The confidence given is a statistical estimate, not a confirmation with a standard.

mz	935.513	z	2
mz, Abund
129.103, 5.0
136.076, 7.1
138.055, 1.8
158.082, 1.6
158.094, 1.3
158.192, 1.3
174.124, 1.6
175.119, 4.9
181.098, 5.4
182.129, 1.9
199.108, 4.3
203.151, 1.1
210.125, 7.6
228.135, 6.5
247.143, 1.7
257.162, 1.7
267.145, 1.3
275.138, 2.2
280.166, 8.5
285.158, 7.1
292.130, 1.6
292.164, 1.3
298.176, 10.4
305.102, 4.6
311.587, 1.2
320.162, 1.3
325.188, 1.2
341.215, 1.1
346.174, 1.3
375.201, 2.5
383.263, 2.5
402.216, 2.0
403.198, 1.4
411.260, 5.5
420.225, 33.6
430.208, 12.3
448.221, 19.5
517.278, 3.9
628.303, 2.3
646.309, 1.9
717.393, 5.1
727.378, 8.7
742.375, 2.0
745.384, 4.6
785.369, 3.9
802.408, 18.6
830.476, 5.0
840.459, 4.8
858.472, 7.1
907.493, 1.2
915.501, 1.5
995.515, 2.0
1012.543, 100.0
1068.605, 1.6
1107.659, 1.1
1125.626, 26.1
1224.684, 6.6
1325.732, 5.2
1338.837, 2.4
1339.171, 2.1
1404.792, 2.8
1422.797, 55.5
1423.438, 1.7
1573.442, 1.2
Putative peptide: [Formyl]-KAGYPTVIPIPGATTAER (confidence 40%); else K[Formyl]AGYPTVIPIPGATTAER (confidence 10%)
Same sequence; the site is what is uncertain.
Neutral mass: 1869.011 Da
Peak labels (best match):
175.119 y1
375.201 y3
802.408 y8
915.501 y9
1012.543 y10
1125.626 y11
1224.684 y12
1325.732 y13
1422.797 y14
228.135 b2
285.158 b3
448.221 b4
646.309 b6
745.384 b7
858.472 b8
1068.605 b10
158.094 y1-NH3
785.369 y8-NH3
995.515 y10-NH3
1404.792 y14-H2O
210.125 b2-H2O
267.145 b3-H2O
430.208 b4-H2O
628.303 b6-H2O
727.378 b7-H2O
840.459 b8-H2O
129.103 a1
257.162 a3
420.225 a4
717.393 a7
830.476 a8
181.098 internal-PT-H2O
199.108 internal-PT
280.166 internal-PTV-H2O
292.130 internal-AGY
298.176 internal-PTV
411.260 internal-PTVI
136.076 immonium Y

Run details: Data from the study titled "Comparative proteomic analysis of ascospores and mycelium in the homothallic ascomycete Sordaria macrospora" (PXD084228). Sample from Sordaria macrospora. Sample details: genotype: wild type; medium: SWG medium. Proteolysis: trypsin. Instrument: Q Exactive HF; fragmentation: HCD.